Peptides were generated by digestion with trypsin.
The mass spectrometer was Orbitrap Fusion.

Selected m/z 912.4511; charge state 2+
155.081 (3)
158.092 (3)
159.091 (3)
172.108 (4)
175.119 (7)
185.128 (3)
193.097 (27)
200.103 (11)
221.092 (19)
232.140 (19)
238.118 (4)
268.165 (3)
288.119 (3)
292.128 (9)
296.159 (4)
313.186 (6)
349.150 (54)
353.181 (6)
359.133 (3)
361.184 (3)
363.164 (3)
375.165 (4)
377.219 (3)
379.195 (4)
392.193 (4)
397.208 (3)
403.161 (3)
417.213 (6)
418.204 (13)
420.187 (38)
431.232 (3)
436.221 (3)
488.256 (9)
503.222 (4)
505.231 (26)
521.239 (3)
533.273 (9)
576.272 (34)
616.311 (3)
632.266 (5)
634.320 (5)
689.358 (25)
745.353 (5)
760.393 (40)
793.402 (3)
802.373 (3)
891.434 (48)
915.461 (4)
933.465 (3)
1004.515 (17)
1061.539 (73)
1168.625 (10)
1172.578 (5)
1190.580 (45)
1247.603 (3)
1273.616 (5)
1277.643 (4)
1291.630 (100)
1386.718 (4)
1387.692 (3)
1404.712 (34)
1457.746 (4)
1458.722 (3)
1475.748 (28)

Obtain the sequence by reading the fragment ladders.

The neutral mass of the precursor (m/z 912.4511, 2+) is 1822.888 Da.

y ladder, starting at 19.018 for water plus a proton, read from the C-terminus:
y1 175.119: +156.101 = R
y2 232.140: +57.021 = G
y3 361.184: +129.044 = E
y4 418.204: +57.020 = G
y5 505.231: +87.027 = S
y6 576.272: +71.041 = A
y7 689.358: +113.086 = L/I
y8 760.393: +71.035 = A
y9 891.434: +131.041 = M
y10 1004.515: +113.081 = L/I
y11 1061.539: +57.024 = G
y12 1190.580: +129.041 = E
y13 1291.630: +101.050 = T
y14 1404.712: +113.082 = L/I
y15 1475.748: +71.036 = A
How far from the last y ion to MH+? 348.15 = an unresolved gap

b fragments, read from the N-terminus, starting with one proton (1.007):
b2 221.092: +220.085 = possibly G + Y (order not shown)
b3 349.150: +128.058 = Q
b4 420.187: +71.037 = A
b5 533.273: +113.086 = L/I
b6 634.320: +101.047 = T
b? 933.465: +299.145 = possibly L/I + W (order not shown)

Result: [220.085 Da]QALTEGLMALASGEGR, incomplete where a mass is shown. Each L may be isoleucine.

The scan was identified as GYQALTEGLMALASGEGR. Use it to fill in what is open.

The gap of 220.085 is GY, calculated 220.085.
The peptide's calculated mass is 1822.888 Da.

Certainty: 0.99
Fragment assignments: 175.119 is y1, 232.140 is y2, 361.184 is y3, 418.204 is y4, 505.231 is y5, 576.272 is y6, 689.358 is y7, 760.393 is y8, 891.434 is y9, 1004.515 is y10, 1061.539 is y11, 1190.580 is y12, 1291.630 is y13, 1404.712 is y14, 1475.748 is y15, 221.092 is b2, 349.150 is b3, 420.187 is b4, 533.273 is b5, 634.320 is b6, 933.465 is b9, 158.092 is y1-NH3, 1172.578 is y12-H2O, 1273.616 is y13-H2O, 1387.692 is y14-NH3, 1457.746 is y15-H2O, 1458.722 is y15-NH3, 793.402 is y16-H2O++, 403.161 is b4-NH3, 616.311 is b6-H2O, 745.353 is b7-H2O, 802.373 is b8-H2O, 915.461 is b9-H2O, 193.097 is a2, 392.193 is a4, 172.108 is int. QA-CO, 185.128 is int. AL, 200.103 is int. QA, 288.119 is int. TEG, 292.128 is int. YQ, 313.186 is int. QAL, 363.164 is int. YQA